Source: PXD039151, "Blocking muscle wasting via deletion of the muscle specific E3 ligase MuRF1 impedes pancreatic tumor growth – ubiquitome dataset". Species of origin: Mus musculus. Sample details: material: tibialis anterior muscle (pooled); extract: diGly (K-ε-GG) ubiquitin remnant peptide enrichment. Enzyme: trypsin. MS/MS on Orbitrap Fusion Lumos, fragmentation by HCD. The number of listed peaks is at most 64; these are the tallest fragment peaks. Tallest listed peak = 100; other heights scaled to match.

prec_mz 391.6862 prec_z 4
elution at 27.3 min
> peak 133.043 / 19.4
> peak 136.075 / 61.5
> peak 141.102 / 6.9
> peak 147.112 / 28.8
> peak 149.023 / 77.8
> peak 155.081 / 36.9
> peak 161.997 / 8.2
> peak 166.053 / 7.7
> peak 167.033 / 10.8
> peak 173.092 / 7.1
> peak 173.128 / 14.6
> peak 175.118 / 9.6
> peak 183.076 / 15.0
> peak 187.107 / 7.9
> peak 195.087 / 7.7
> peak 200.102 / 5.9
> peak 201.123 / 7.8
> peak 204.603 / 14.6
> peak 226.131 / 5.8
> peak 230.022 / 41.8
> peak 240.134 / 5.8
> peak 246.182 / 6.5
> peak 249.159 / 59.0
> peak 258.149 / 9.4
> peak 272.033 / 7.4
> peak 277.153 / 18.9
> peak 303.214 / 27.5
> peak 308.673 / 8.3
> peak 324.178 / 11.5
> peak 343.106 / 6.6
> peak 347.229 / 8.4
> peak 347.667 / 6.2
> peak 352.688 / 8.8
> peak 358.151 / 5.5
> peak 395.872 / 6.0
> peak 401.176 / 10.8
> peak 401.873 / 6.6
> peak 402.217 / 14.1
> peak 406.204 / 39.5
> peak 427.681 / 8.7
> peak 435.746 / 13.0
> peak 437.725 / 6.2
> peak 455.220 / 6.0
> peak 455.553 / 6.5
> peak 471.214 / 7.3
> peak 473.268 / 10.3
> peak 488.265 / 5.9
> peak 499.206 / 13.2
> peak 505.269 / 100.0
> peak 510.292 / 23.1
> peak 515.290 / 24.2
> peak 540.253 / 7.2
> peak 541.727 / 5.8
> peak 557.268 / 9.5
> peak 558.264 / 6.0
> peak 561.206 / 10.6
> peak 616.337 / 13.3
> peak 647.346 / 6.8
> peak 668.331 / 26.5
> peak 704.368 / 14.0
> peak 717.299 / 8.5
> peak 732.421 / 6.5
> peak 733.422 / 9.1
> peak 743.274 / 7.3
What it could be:
1) EAC(cam)REDVGHYTVK 99%
Formula: C65H102N20O23S | Error: +0.6 ppm | Protein match: Titin (Ttn, A2ASS6) | Protein positions: 23998-24010 | Protein's organism: Mus musculus | Order taken from the database: E1-A2, R4-D6
Fragment matches: 133.043 (immonium C(cam)), 136.075 (immonium Y), 147.112 (y1), 173.092 (a2), 183.076 (b2-H2O), 246.182 (y2), 324.178 (y5++), 343.106 (b3-H2O), 347.229 (y3), 352.688 (y6++), 358.151 (internal GHY), 401.176 (internal RED), 401.873 (y10+++), 402.217 (y7++), 455.220 (y11+++), 455.553 (y11+++ M+1), 499.206 (b4-H2O), 510.292 (y4), 561.206 (internal C(cam)RED), 647.346 (y5), 704.368 (y6), 743.274 (b6-H2O)